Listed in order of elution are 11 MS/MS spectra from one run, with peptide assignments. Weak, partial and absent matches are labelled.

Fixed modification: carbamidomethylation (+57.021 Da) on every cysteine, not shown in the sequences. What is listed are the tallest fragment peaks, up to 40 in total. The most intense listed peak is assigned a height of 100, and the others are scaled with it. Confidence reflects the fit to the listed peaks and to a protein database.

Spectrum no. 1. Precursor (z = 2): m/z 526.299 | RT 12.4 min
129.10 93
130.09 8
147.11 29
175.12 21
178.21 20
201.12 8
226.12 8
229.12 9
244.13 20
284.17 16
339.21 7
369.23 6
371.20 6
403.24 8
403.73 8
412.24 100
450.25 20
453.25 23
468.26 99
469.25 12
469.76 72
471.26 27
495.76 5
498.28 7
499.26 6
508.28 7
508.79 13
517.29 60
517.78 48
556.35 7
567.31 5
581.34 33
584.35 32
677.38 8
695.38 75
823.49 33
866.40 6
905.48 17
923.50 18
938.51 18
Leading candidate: LDKNLPSHK (confident, 99%)
What each peak is: y1-H2O 129.10, y1-NH3 130.09, y1 147.11, a2 201.12, y4-NH3^2 226.12, b2 229.12, DK internal 244.13, y2 284.17, b3-H2O 339.21, y3 371.20, y7-H2O^2 403.24, y7-NH3^2 403.73, y7^2 412.24, y4-H2O 450.25, b8^2 453.25, y4 468.26, y4 13C 469.25, y8^2 469.76, b4 471.26, precursor-H2O^2 517.29, precursor-NH3^2 517.78, a5 556.35, b5-NH3 567.31, y5 581.34, b5 584.35, y6-H2O 677.38, y6 695.38, y7 823.49, b8 905.48, y8 938.51

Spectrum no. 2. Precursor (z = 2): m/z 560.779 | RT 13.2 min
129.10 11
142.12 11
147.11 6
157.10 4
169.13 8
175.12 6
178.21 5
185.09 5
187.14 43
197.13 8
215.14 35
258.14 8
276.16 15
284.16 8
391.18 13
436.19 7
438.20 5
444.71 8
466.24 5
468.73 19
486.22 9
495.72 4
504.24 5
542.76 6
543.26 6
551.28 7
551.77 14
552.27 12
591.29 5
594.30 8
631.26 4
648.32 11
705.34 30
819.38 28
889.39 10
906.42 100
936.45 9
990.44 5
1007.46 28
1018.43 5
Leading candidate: LTSNGGTVDEK (confident, 99%)
What each peak is: y1-H2O 129.10, y1 147.11, a2 187.14, b2-H2O 197.13, b2 215.14, y2-H2O 258.14, y2 276.16, b3-H2O 284.16, y3 391.18, y9-H2O^2 444.71, y10-NH3^2 495.72, y10^2 504.24, precursor-H2O^2 551.77, precursor-NH3^2 552.27, y5 591.29, y6 648.32, y7 705.34, y8 819.38, y9-NH3 889.39, y9 906.42, y10-NH3 990.44, y10 1007.46

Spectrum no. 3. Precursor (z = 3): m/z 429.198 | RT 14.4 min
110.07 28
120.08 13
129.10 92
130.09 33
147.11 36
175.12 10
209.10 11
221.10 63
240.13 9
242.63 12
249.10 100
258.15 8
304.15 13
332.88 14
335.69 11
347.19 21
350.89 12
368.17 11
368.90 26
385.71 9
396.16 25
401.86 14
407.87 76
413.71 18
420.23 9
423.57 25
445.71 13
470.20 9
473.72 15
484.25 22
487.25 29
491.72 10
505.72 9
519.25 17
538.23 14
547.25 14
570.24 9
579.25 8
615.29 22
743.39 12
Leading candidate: [Gln->pyro-Glu]-QHFM[Oxidation]KMHAEK (confident, 98%)
What each peak is: Imm-H 110.07, Imm-F 120.08, y1-H2O 129.10, y1-NH3 130.09, y1 147.11, HA internal 209.10, a2 221.10, y4^2 242.63, b2 249.10, y2-H2O 258.15, y3 347.19, a3 368.17, b3 396.16, precursor-CH4SO^3 407.87, y7-CH4SO^2 413.71, y7^2 445.71, b7^2 470.20, y4 484.25, y8-CH4SO^2 487.25, b8^2 505.72, y8^2 519.25, b9^2 570.24, y5 615.29, y6 743.39

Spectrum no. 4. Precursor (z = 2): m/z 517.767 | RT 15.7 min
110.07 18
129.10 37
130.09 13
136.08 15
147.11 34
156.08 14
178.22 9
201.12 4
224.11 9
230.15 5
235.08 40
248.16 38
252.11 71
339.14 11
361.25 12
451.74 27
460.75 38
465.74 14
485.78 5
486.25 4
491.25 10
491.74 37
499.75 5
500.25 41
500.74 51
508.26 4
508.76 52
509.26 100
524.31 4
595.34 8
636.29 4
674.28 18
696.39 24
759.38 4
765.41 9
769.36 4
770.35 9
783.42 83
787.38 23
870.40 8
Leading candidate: NHSTAYLTK (confident, 99%)
What each peak is: Imm-H 110.07, y1-H2O 129.10, y1-NH3 130.09, Imm-Y 136.08, y1 147.11, a2 224.11, y2-H2O 230.15, b2-NH3 235.08, y2 248.16, b2 252.11, b3 339.14, y3 361.25, y8-H2O^2 451.74, y8^2 460.75, precursor-H2O^2 508.76, precursor-NH3^2 509.26, y4 524.31, y5 595.34, b6 674.28, y6 696.39, a7 759.38, y7-H2O 765.41, b7-H2O 769.36, b7-NH3 770.35, y7 783.42, b7 787.38, b8-H2O 870.40

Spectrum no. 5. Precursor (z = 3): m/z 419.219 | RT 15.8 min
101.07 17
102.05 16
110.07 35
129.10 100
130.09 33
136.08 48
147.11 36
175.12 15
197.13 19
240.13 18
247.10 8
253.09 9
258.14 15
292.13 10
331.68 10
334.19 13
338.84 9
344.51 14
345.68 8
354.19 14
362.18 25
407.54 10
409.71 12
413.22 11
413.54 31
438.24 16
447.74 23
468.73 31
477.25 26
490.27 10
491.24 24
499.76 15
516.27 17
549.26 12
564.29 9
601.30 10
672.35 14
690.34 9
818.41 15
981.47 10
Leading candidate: [Gln->pyro-Glu]-QLHKAEQYQK (confident, 99%)
What each peak is: Imm-Q 101.07, Imm-E 102.05, Imm-H 110.07, y1-H2O 129.10, y1-NH3 130.09, Imm-Y 136.08, y1 147.11, a2 197.13, y2-NH3 258.14, QY internal 292.13, a3 334.19, y8^3 344.51, b6^2 345.68, b3 362.18, b7^2 409.71, precursor-H2O^3 413.22, precursor-NH3^3 413.54, y3 438.24, y7^2 447.74, b4 490.27, b8^2 491.24, y8^2 516.27, y4-NH3 549.26, y9-NH3^2 564.29, b6-H2O 672.35, b7 818.41, b8 981.47

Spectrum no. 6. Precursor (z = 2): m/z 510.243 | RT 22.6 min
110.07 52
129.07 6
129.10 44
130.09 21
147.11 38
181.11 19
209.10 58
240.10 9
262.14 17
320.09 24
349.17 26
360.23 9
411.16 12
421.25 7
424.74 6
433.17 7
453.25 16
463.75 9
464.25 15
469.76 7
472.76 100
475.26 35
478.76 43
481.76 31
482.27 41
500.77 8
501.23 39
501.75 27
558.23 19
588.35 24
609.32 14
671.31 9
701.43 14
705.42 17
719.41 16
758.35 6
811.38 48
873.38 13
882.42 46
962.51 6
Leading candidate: unidentified

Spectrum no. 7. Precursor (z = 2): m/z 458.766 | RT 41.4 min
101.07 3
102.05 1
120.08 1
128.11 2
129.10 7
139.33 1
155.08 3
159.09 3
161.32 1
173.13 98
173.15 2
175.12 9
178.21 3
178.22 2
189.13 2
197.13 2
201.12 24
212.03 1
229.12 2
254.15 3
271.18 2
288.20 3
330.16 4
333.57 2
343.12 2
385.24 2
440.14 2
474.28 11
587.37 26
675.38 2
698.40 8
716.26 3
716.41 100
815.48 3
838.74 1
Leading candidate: TVELWLR (probable, 95%)
What each peak is: Imm-E 102.05, Imm-W 159.09, a2 173.13, y1 175.12, b2 201.12, VE internal 229.12, y2-NH3 271.18, y2 288.20, b3 330.16, y3 474.28, y4 587.37, y5-H2O 698.40, y5 716.41, y6 815.48

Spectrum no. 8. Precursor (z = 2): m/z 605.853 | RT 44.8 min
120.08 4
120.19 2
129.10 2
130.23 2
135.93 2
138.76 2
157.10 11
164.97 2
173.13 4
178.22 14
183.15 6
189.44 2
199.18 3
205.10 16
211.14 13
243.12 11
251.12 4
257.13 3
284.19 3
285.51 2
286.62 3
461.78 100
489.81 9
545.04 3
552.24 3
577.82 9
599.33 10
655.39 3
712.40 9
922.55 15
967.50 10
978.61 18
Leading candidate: unknown

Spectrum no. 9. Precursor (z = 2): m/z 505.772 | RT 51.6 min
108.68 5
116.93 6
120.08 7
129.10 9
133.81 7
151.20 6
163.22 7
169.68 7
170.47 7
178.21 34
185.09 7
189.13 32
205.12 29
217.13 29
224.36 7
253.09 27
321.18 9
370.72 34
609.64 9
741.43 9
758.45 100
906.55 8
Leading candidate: unassigned

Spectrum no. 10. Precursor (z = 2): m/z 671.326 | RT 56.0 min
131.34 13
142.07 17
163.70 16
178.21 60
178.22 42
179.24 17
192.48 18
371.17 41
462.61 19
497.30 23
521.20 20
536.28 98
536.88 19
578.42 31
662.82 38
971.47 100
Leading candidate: unidentified

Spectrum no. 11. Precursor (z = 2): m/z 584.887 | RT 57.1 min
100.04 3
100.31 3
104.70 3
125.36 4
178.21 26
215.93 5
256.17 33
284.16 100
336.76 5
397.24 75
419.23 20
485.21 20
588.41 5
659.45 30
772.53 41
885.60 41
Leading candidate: VALISPTVLKK (possible, 60%); none of these (possible, 40%)
What each peak is: y5 588.41, y8 885.60

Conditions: Experimental condition: run type: standard; material: synthetic tryptic peptide pool. How were the spectra acquired? On Orbitrap Fusion ETD, using HCD. Source: synthetic peptides.